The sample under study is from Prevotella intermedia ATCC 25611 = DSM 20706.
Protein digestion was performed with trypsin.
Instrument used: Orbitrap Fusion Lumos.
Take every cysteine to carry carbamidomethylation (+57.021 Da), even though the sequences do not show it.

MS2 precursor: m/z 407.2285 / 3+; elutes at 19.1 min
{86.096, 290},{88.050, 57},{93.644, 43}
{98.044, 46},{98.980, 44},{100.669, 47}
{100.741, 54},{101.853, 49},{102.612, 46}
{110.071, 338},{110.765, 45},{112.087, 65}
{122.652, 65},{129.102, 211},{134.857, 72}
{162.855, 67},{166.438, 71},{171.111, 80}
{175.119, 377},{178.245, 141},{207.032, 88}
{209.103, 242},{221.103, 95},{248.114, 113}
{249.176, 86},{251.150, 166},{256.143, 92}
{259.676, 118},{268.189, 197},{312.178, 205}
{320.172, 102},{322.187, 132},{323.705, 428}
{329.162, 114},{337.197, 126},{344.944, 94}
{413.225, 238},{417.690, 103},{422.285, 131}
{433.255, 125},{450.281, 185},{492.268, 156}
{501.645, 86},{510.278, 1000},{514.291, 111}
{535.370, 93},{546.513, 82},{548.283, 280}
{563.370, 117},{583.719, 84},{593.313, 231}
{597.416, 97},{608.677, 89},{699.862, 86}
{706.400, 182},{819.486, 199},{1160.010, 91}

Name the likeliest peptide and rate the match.
KAHLIM(+15.99)PTHR (prob. 99%)

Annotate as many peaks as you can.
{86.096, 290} immonium L/I,{88.050, 57} ?,{93.644, 43} ?
{98.044, 46} ?,{98.980, 44} ?,{100.669, 47} ?
{100.741, 54} ?,{101.853, 49} ?,{102.612, 46} ?
{110.071, 338} immonium H,{110.765, 45} ?,{112.087, 65} immonium R-NH3
{122.652, 65} ?,{129.102, 211} ?,{134.857, 72} ?
{162.855, 67} ?,{166.438, 71} ?,{171.111, 80} ?
{175.119, 377} y1+,{178.245, 141} ?,{207.032, 88} ?
{209.103, 242} AH internal,{221.103, 95} ?,{248.114, 113} ?
{249.176, 86} ?,{251.150, 166} HL internal,{256.143, 92} ?
{259.676, 118} ?,{268.189, 197} ?,{312.178, 205} y2+
{320.172, 102} b3-NH3+,{322.187, 132} AHL internal,{323.705, 428} ?
{329.162, 114} y5++,{337.197, 126} b3+,{344.944, 94} ?
{413.225, 238} y3+,{417.690, 103} ?,{422.285, 131} a4+
{433.255, 125} b4-NH3+,{450.281, 185} b4+,{492.268, 156} y4-H2O+
{501.645, 86} ?,{510.278, 1000} y4+,{514.291, 111} ?
{535.370, 93} a5+,{546.513, 82} ?,{548.283, 280} ?
{563.370, 117} b5+,{583.719, 84} ?,{593.313, 231} y5-CH4SO+
{597.416, 97} ?,{608.677, 89} ?,{699.862, 86} ?
{706.400, 182} y6-CH4SO+,{819.486, 199} y7-CH4SO+,{1160.010, 91} ?

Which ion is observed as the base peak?
The signal at m/z 510.278 corresponds to y4+, namely the last 4 residues (PTHR), charge 1+.

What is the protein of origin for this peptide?
Adenylosuccinate synthetase (purA, A0A2G8ICI1), residues 105 to 114.